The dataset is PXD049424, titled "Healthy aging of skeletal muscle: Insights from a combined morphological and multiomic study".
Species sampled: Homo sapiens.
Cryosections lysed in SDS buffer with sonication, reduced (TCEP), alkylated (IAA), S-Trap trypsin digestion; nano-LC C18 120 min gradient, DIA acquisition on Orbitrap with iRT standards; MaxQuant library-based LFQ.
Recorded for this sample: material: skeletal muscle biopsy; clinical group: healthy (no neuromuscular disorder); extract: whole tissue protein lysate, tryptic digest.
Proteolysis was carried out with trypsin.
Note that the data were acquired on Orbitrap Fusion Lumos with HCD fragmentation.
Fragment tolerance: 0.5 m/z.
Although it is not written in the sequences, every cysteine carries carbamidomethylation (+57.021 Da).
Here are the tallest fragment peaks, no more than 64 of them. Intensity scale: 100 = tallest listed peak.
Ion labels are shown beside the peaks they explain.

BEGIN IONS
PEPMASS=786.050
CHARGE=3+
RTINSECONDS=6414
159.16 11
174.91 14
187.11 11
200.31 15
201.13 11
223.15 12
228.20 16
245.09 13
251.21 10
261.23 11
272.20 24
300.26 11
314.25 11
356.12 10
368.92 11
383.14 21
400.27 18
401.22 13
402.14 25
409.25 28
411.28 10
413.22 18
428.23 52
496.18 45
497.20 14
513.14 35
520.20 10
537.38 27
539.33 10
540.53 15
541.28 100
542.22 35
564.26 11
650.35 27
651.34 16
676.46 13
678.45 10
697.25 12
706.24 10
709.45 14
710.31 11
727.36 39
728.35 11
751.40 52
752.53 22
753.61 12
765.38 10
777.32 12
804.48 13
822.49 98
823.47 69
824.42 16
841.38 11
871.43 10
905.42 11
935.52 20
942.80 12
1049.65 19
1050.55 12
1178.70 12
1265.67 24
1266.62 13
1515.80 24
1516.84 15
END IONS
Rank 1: unassigned
Measured neutral mass: 2355.128 Da